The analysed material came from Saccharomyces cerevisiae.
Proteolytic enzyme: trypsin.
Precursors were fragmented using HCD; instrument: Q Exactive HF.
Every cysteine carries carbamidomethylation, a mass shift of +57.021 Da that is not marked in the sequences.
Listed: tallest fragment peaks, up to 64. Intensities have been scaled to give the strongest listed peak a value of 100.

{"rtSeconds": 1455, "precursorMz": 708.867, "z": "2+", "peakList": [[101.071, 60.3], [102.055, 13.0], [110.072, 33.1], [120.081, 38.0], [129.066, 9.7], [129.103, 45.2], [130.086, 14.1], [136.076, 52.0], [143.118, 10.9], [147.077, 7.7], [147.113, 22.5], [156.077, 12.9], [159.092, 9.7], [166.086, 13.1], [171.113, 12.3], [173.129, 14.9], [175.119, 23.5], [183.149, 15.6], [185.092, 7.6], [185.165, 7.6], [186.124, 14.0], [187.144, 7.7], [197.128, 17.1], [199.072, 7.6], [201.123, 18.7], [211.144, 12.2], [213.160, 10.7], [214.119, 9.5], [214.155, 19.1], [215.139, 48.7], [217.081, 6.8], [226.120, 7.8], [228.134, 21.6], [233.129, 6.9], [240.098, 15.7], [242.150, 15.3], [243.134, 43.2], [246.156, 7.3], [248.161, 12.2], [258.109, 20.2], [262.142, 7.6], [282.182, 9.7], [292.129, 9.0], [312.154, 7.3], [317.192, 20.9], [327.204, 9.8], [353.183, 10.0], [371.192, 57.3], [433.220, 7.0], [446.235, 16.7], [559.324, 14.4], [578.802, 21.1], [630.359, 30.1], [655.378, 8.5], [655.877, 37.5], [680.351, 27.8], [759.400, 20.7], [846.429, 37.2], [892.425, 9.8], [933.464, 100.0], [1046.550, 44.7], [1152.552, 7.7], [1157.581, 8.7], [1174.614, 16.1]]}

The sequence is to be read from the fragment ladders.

The neutral mass of the precursor (m/z 708.867, 2+) is 1415.719 Da.

Start at 19.018 (water plus a proton) and follow the y series from the C-terminus:
y1 175.119: +156.101 = R
y2 246.156: +71.037 = A
y3 317.192: +71.036 = A
y4 446.235: +129.043 = E
y5 559.324: +113.089 = L/I
y6 630.359: +71.035 = A
y7 759.400: +129.041 = E
y8 846.429: +87.029 = S
y9 933.464: +87.035 = S
y10 1046.550: +113.086 = L/I
y11 1174.614: +128.064 = Q
From the end of the y ladder to the whole peptide (MH+): 242.11 = a gap, perhaps E + L/I, or N + Q

Reading from the N-terminal end, the b series starts at a proton (1.007):
b2 243.134: +242.127 = a gap, perhaps E + L/I, or K + N
b3 371.192: +128.058 = Q

These singly charged ions give only part of the sequence: [gap 242.127]QLSSEALEAAR. Any L could be I.

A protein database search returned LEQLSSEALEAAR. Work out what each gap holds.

LE accounts for the 242.127 gap (calc. 242.127).
Whole peptide: calculated 1415.726 Da, measured 1415.719.

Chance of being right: 99%
Ion assignments: imm Q = 101.071, imm E = 102.055, internal-LS-CO = 173.129, y1 = 175.119, internal-SE-H2O = 199.072, internal-LS = 201.123, internal-QL-CO = 214.155, a2 = 215.139, internal-SE = 217.081, internal-EQ-H2O = 240.098, internal-QL = 242.150, b2 = 243.134, y2 = 246.156, internal-EQ = 258.109, y3 = 317.192, b3-H2O = 353.183, b3 = 371.192, y4 = 446.235, y5 = 559.324, y11-H2O++ = 578.802, y6 = 630.359, y7 = 759.400, y8 = 846.429, y9 = 933.464, y10 = 1046.550, y11-NH3 = 1157.581, y11 = 1174.614